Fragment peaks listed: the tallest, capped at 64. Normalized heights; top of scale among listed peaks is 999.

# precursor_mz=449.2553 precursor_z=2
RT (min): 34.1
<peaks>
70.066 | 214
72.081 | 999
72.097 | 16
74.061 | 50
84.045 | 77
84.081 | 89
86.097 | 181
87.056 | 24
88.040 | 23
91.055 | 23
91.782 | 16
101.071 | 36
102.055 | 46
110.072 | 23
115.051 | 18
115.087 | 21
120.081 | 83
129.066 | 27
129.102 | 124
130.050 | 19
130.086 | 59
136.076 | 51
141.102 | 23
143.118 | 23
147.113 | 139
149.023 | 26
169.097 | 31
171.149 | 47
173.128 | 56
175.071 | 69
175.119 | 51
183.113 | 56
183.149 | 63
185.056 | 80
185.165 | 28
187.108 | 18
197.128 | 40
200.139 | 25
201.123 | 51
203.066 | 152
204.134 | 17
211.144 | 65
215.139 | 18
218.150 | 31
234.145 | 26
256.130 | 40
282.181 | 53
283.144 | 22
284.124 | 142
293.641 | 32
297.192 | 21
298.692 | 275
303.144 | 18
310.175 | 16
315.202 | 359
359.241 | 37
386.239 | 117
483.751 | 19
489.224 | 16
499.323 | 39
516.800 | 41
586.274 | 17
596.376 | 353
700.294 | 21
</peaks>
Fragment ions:
* 70.07 = P immonium
* 72.08 = V immonium
* 84.08 = K-NH3 immonium
* 86.10 = L/I immonium
* 88.04 = a1
* 129.10 = y1-H2O
* 130.09 = y1-NH3
* 141.10 = int(AP-CO)
* 147.11 = y1
* 169.10 = int(AP)
* 175.07 = a2
* 183.15 = int(PL-CO)
* 185.06 = b2-H2O
* 187.11 = int(SV)
* 197.13 = int(VP)
* 200.14 = y2-H2O
* 201.12 = y2-NH3
* 203.07 = b2
* 211.14 = int(PL)
* 218.15 = y2
* 282.18 = int(PLA)
* 284.12 = b3-H2O
* 297.19 = y3-H2O
* 298.69 = y6(2+)
* 315.20 = y3
* 386.24 = y4
* 499.32 = y5
* 596.38 = y6
Sequence: DSVPLAPAK
Chance of being right: 0.99
Calculated monoisotopic mass: 896.4967 Da; Explained intensity: 77%; Cleavages seen: 7 of 8; From protein: Microtubule-associated protein 6 (Map6, Q7TSJ2); Protein positions: 676-684; Stretches of unproven order: D1-S2

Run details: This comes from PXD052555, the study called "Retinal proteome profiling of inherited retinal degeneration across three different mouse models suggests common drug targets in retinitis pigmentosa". The analysed material came from Mus musculus. The sample: material: retina; genotype: wild type; health: healthy; time: postnatal day 38; setting: dark rearing to postnatal day 28, then cyclic light rearing for 9 days; sex: female. Proteolysis: trypsin. Run on Q Exactive, fragmented with HCD.